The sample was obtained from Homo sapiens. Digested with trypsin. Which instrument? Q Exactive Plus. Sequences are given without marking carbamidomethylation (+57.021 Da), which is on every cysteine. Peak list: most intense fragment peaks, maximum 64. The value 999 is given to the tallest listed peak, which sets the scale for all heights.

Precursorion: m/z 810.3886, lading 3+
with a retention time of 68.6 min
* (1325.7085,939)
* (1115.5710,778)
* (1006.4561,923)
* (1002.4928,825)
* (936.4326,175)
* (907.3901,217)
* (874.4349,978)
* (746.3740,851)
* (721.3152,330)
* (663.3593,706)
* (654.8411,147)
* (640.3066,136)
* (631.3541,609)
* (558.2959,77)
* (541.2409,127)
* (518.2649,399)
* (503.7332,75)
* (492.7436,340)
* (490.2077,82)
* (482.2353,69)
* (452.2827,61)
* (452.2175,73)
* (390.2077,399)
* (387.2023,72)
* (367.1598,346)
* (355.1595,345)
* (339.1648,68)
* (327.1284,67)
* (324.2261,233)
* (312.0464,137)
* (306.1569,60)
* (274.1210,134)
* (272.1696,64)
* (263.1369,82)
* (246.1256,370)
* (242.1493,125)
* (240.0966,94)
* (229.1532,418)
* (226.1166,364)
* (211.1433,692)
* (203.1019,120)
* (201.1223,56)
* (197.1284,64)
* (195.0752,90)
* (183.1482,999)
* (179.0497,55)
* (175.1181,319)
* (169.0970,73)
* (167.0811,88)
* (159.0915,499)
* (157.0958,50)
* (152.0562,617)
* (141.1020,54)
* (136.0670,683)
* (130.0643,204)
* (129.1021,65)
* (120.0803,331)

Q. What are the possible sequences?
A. AS(ph)PEPQEWVPIIQQDIQSQR
Confidence: secure, 99%

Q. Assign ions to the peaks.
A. immonium W at 159.0915; y1 at 175.1181; int PI-CO at 183.1482; int VP at 197.1284; int PI at 211.1433; int PQ at 226.1166; int IQ at 242.1493; int PII at 324.2261; int EPQ at 355.1595; b4-H3PO4 at 367.1598; y3 at 390.2077; int PIIQ at 452.2827; y8-H2O^2 at 492.7436; y4 at 518.2649; int PQEW at 541.2409; y9^2 at 558.2959; y5 at 631.3541; int PQEWV at 640.3066; y11-NH3^2 at 654.8411; y11^2 at 663.3593; b7-H3PO4 at 721.3152; y6 at 746.3740; y7 at 874.4349; b8-H3PO4 at 907.3901; y8 at 1002.4928; b9-H3PO4 at 1006.4561; y9 at 1115.5710; y11 at 1325.7085